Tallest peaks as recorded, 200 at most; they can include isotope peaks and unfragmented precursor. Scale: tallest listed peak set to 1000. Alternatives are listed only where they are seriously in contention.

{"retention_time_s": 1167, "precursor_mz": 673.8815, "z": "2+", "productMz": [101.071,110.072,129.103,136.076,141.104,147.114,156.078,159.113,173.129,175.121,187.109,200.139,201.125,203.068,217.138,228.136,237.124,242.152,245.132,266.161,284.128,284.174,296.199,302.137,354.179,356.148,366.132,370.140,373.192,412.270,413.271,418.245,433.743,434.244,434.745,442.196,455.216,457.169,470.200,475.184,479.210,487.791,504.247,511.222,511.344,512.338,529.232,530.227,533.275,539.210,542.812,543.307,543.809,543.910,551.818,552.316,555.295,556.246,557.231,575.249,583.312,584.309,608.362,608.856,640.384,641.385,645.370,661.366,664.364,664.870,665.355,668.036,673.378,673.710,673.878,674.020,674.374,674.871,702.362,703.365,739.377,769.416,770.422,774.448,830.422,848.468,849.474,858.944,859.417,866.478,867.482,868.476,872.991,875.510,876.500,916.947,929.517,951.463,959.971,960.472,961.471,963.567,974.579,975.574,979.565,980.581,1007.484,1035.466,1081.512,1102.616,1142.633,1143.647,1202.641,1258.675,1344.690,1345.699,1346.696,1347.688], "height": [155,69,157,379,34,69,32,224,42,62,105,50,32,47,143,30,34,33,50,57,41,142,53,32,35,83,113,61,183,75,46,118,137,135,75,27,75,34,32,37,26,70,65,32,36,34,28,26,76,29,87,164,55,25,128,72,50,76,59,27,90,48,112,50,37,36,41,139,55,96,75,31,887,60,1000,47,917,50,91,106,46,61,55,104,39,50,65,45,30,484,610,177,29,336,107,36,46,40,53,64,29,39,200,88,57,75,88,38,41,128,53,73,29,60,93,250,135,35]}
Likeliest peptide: MLQVTLKDGSVR - 99%
Modified residues: none | Elemental formula: C57H103N17O18S | Precursor error: +7.2 ppm | Matched intensity: 38% | Bond coverage: 9 of 11 | Protein match: Threonine--tRNA ligase (thrS, A0A8S0Y1T8) | Species: Acididesulfobacillus acetoxydans | Observed mass: 1345.748 Da | Order not shown by the fragments: G9-V11
Interpreted peaks:
* 101.071 = Q immonium
* 175.121 = y1
* 217.138 = a2
* 245.132 = b2
* 373.192 = b3
* 418.245 = y4
* 487.791 = y9^2+
* 533.275 = y5
* 542.812 = y10-18^2+
* 543.307 = y10-17^2+
* 543.809 = y10-17^2+ iso1
* 551.818 = y10^2+
* 552.316 = y10^2+ iso1
* 555.295 = b5-18
* 608.362 = y11^2+
* 661.366 = y6
* 664.870 = parent-18^2+
* 665.355 = parent-17^2+
* 673.878 = parent^2+
* 674.374 = parent^2+ iso1
* 674.871 = parent^2+ iso2
* 774.448 = y7
* 875.510 = y8
* 929.517 = b8
* 974.579 = y9
* 975.574 = y9 iso1
* 1102.616 = y10
Apparently also in the isolation window: VSDGNTVSDYLPEEVKHK (3+, m/z 673.00): y1 147.114, b2 187.109, y2 284.174, b3 302.137, y3 412.270, y5 640.384, y7 866.478, y8 979.565, y9 1142.633, y11 1344.690

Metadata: Material from Acididesulfobacillus acetoxydans was analysed. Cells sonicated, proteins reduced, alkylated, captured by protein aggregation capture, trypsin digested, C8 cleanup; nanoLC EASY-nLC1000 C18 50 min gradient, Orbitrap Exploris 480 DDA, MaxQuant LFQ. The sample: strain: DSM 29876; material: cells; medium: anoxic basal medium with glycerol and yeast extract; time: mid-exponential phase; treatment: sulfate as electron acceptor (20 mM sulfate). Digestion enzyme: trypsin. How were the spectra acquired? On Orbitrap Exploris 480, using HCD.